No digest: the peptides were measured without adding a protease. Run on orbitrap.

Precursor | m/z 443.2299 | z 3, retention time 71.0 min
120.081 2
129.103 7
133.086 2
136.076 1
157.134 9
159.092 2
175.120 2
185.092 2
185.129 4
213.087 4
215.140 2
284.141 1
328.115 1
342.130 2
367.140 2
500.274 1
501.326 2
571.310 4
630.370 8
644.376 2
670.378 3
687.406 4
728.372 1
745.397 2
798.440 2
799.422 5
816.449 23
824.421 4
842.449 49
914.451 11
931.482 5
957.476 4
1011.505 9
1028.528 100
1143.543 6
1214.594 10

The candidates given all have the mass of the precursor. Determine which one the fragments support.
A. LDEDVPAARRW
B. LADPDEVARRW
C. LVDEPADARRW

B fits best.

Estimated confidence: confident, 99%
Peaks accounted for: 157.134 a2 | 159.092 imm(W) | 185.092 int(DP-CO) | 185.129 b2 | 213.087 int(DP) | 328.115 int(DPD) | 342.130 int(PDE) | 500.274 y3-NH3 | 571.310 y4-NH3 | 670.378 y5-NH3 | 687.406 y5 | 798.440 y6-H2O | 799.422 y6-NH3 | 816.449 y6 | 914.451 y7-NH3 | 931.482 y7 | 1011.505 y8-NH3 | 1028.528 y8 | 1214.594 y10